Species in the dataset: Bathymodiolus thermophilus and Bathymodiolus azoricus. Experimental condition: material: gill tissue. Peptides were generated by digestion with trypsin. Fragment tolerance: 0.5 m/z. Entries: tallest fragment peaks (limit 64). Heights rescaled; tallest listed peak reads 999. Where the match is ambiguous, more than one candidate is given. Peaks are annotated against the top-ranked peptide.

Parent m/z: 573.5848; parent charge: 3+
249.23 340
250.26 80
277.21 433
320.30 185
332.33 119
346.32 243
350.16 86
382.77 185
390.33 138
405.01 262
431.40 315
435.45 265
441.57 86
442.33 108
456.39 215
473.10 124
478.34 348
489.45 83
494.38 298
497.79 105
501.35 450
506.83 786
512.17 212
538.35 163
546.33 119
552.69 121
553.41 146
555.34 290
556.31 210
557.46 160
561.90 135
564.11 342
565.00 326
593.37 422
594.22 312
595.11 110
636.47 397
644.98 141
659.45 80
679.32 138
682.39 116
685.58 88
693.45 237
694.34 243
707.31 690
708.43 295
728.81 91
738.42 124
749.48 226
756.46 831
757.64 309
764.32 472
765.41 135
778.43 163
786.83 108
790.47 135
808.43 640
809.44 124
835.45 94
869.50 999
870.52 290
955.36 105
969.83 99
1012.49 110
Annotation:
332.33,y3
350.16,b3
382.77,b7 2+
405.01,y7 2+
431.40,y4
456.39,b8 2+
478.34,y8 2+
506.83,y9 2+
644.98,b11 2+
679.32,a6
685.58,y12 2+ or b12-H2O 2+
693.45,y6
694.34,b12 2+
707.31,b6
708.43,b6 isotope
764.32,b7
765.41,b7 isotope
786.83,b14 2+
808.43,y7
809.44,y7 isotope
1012.49,y9
Candidate: AMM(ox)DEIGFDDFVNAK
Estimated probability: 60%
Also possible: AM(ox)MDEIGFDDFVNAK (40%)
The peaks do not settle the modification site.
Neutral mass: 1717.733 Da